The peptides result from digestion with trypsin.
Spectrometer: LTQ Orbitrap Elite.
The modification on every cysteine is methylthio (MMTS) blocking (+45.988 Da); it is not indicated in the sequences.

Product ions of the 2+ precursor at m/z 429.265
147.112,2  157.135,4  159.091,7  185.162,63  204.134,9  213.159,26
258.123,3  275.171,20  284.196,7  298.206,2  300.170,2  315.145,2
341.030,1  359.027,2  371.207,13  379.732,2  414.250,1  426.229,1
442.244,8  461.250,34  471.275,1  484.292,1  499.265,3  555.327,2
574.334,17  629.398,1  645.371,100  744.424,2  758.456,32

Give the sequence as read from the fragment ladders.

Charge 2+ and m/z 429.265 put the neutral mass of the precursor at 856.515 Da.

Series: y; read from: C-terminus; start: water plus a proton (19.018):
y1 147.112: +128.094 = K
y2 204.134: +57.022 = G
y3 275.171: +71.037 = A
y4 461.250: +186.079 = W
y5 574.334: +113.084 = L/I
y6 645.371: +71.037 = A
y7 758.456: +113.085 = L/I
Intact peptide (MH+) less the final y ion: 99.07 = V

b series, N-terminal residue first, counted from a proton (1.007):
b2 213.159: +212.152 = a gap that may be L/I + V (this step gives no order)
b3 284.196: +71.037 = A

With a calculated mass of 856.517 Da, VLAIWAGK is the matched peptide. Caveat: nothing in these steps tells L from I.

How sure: secure, 99%
Labelled peaks: 147.112 = y1, 159.091 = imm W, 185.162 = a2, 204.134 = y2, 213.159 = b2, 258.123 = int(WA), 275.171 = y3, 284.196 = b3, 300.170 = int(IW), 315.145 = int(WAG), 371.207 = int(AIW), 379.732 = y7++, 442.244 = int(AIWA), 461.250 = y4, 484.292 = int(LAIW), 574.334 = y5, 645.371 = y6, 758.456 = y7